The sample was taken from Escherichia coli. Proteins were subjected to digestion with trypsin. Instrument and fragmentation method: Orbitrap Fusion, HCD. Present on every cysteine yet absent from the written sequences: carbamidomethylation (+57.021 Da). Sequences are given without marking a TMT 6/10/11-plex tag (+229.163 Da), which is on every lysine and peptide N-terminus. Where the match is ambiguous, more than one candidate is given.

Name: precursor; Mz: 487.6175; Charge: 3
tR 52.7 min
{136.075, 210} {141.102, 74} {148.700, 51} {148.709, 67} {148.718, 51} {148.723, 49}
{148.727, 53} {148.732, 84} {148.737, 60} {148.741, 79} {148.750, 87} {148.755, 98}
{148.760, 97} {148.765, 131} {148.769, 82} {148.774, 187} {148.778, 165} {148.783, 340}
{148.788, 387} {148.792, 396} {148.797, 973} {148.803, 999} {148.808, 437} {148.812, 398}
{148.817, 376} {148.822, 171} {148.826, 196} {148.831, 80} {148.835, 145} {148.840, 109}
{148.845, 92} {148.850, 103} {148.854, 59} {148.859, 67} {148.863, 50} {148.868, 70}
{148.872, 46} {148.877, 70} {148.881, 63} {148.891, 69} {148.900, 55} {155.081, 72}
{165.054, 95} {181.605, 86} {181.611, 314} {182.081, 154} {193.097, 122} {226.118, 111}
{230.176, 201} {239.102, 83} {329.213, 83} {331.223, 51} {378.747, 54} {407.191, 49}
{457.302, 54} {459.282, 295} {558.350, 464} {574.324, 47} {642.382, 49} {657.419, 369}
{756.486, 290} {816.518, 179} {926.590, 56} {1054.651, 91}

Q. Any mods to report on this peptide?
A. None to report.

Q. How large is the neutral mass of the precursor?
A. 1459.831 Da, i.e. (m/z − 1.00728) × 3.

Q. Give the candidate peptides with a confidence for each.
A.
1) TQVVVLGAGPAGY [99%]

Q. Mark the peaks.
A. {"imm(Y)": 136.075, "y1": 182.081, "y2": 239.102, "b1": 331.223, "y4": 407.191, "b2": 459.282, "b3": 558.350, "b4": 657.419, "b5": 756.486, "b7": 926.590, "b9": 1054.651}